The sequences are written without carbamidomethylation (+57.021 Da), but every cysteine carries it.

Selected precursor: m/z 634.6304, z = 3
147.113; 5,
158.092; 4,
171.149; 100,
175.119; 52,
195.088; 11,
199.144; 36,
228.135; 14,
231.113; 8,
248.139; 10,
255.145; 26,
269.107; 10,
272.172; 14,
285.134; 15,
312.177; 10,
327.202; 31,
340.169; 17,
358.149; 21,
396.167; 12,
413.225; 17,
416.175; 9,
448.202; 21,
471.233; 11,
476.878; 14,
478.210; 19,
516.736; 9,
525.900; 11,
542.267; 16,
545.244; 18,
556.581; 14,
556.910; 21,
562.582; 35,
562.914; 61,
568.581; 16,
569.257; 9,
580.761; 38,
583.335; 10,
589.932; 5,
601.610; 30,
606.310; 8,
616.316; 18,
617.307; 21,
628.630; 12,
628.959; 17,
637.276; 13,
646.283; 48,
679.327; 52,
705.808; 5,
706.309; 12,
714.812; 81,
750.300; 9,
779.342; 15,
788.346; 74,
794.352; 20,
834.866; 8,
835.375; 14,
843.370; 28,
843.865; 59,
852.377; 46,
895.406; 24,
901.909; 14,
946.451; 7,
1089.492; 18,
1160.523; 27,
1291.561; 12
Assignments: y1 +R 175.119, y2 +H 312.177, y3 +T 413.225, y4 +E 542.267, y5 +H 679.327, y5(2+) 340.169, y6 +D 794.352, y7 +T 895.406, y7(2+) 448.202, y8(2+) +H 516.736, y9 +G 1089.492, y9(2+) 545.244, y10 +A 1160.523, y10(2+) 580.761, y11 +M 1291.561, y11(2+) 646.283, y12(2+) +H 714.812, y13(2+) +F 788.346, y13(3+) 525.900, y14(2+) +Q 852.377, y15(2+) +V 901.909, y15(3+) 601.610, b2 +VV 199.144, b3 +Q 327.202, y1-NH3 158.092, y11-H2O(2+) 637.276, y12-H2O(2+) 705.808, y13-H2O(2+) 779.342, y14-H2O(2+) 843.370, y14-NH3(2+) 843.865, a2 171.149, prec-H2O(3+) 628.630, prec-NH3(3+) 628.959, internal-GH 195.088, internal-VQ 228.135, internal-HM 269.107, internal-FH 285.134, internal-FHM 416.175
Sequence: VVQFHMAGHTDHETHR - 0.99
PTMs: none; Elemental formula: C81H120N28O24S; Calculated mass: 1900.8751 Da; Precursor mass error: -3.0 ppm; Bonds covered: 15 of 15; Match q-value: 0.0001; Protein: UPF0276 protein EHO51_09560 (EHO51_09560, A0A3G8M835); Observed mass: 1900.869 Da

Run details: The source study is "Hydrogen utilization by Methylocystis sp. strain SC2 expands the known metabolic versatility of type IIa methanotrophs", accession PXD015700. The biological material was derived from Methylocystis hydrogenophila. Sample details: strain: SC2; material: cells. Enzyme used for proteolysis: trypsin. The measurements were made on Q Exactive.